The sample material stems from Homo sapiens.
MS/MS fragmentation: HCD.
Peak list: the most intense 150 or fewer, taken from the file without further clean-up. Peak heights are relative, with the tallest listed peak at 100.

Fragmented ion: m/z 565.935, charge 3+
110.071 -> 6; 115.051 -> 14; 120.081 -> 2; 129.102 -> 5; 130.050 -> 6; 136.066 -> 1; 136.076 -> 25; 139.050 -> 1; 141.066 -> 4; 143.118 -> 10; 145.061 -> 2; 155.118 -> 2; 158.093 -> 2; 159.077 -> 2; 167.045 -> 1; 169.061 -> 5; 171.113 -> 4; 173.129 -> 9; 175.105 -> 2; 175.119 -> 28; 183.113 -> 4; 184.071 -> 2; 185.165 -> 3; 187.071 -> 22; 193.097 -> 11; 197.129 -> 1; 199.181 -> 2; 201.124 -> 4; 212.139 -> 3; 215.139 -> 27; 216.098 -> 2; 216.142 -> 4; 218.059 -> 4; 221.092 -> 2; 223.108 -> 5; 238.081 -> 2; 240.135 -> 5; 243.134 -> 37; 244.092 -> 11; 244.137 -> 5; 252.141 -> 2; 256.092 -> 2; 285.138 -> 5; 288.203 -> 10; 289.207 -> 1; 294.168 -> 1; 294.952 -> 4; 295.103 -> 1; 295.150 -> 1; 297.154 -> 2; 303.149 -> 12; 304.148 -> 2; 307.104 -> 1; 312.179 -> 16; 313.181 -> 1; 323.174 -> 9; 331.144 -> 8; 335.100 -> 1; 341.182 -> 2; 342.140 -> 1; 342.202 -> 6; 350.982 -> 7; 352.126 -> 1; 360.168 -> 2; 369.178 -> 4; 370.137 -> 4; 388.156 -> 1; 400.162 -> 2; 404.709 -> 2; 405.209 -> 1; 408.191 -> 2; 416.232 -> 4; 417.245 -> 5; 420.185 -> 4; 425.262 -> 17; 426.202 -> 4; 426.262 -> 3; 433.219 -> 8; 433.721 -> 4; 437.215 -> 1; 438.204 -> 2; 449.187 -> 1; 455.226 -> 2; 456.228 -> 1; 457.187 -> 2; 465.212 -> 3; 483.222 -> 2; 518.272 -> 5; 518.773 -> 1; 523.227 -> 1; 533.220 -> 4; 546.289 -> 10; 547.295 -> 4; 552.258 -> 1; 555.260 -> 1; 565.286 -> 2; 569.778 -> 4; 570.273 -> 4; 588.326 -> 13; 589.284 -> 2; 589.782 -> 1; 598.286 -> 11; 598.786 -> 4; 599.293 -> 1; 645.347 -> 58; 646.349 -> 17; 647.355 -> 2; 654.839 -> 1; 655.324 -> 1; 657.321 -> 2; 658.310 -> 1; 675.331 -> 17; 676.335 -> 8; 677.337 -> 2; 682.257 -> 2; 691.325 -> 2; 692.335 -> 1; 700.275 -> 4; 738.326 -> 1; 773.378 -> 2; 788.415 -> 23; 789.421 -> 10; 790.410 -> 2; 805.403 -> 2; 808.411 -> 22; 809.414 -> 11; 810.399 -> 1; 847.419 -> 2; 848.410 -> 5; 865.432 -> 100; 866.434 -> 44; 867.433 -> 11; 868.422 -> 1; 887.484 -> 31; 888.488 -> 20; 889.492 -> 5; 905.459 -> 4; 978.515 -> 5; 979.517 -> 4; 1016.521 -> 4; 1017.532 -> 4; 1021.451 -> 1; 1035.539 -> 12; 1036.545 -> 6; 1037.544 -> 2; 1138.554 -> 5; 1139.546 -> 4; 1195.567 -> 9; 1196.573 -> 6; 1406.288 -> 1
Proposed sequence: GEGSLGC[Carbamidomethyl]GIGYGYLHR (0.99)
Monoisotopic mass: 1694.7835 Da | Neutral mass: 1694.783 Da
What each peak is:
H immonium	110.071
Y immonium	136.076
internal LG-CO	143.118
internal GS	145.061
y1-NH3	158.093
a2	159.077
b2-H2O	169.061
internal LG	171.113
internal SL-CO	173.129
y1	175.119
internal SL-H2O	183.113
b2	187.071
internal GY-CO	193.097
internal SL	201.124
a3	216.098
internal GC[Carbamidomethyl]	218.059
internal GY	221.092
b3	244.092
y2-H2O	294.168
y2-NH3	295.150
y2	312.179
y2 M+1	313.181
y5^2+	323.174
internal LGC[Carbamidomethyl]	331.144
y6^2+	404.709
y6^2+ M+1	405.209
y3	425.262
b5-H2O	426.202
y3 M+1	426.262
y7^2+	433.219
y7^2+ M+1	433.721
b6-H2O	483.222
y9^2+	518.272
y9^2+ M+1	518.773
y4	588.326
y10^2+	598.286
y10^2+ M+1	598.786
y10^2+ M+2	599.293
y5	645.347
y5 M+1	646.349
y5 M+2	647.355
b8-H2O	700.275
y6	808.411
y6 M+1	809.414
y7-NH3	848.410
y7	865.432
y7 M+1	866.434
y7 M+2	867.433
y8	978.515
y8 M+1	979.517
y9	1035.539
y9 M+1	1036.545
y9 M+2	1037.544
y10	1195.567
y10 M+1	1196.573